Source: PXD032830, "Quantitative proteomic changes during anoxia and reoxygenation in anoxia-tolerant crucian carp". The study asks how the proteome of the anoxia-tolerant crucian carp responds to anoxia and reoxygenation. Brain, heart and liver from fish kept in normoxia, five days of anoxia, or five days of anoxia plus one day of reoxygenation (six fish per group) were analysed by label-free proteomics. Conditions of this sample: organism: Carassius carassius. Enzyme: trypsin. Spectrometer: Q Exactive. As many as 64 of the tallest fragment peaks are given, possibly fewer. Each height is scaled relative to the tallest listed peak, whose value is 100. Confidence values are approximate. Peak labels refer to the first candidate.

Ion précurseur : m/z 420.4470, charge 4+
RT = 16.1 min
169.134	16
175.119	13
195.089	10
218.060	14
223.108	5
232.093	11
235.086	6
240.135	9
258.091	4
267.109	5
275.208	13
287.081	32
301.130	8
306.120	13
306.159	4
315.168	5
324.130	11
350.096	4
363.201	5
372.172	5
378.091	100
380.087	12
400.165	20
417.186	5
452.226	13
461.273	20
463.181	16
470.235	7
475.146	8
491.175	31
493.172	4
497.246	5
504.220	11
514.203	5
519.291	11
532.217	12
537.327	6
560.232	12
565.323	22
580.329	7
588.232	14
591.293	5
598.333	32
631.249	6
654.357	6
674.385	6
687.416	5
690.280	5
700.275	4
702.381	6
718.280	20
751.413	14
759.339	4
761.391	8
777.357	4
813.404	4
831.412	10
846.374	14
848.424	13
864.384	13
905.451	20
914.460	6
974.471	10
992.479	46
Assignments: 275.21 = y2 +KK; 461.27 = y4 +GE; 598.33 = y5 +H; 761.39 = y6 +Y; 848.42 = y7 +S; 905.45 = y8 +G; 992.48 = y9 +S; 218.06 = b2 +C(+57.02)G; 378.09 = b3 +C(+57.02); 491.18 = b4 +L; 588.23 = b5 +P; 580.33 = y5-H2O; 831.41 = y7-NH3; 974.47 = y9-H2O; 350.10 = a3; 463.18 = a4; 560.23 = a5; 195.09 = int. HG; 232.09 = int. SGS; 301.13 = int. YH; 306.12 = int. HGE-H2O; 315.17 = int. GEK; 324.13 = int. HGE; 452.23 = int. HGEK
Leading candidate: C(+57.02)GC(+57.02)LPVSGSYHGEKK
Est. probability: 0.99
Elemental formula: C70H111N21O23S2 | Error: -0.8 ppm | Intensity explained: 55% | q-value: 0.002 | Observed mass: 1677.759 Da | Peptide ends: one end was not made by the enzyme | Order taken from the database: C1-G2, G12-E13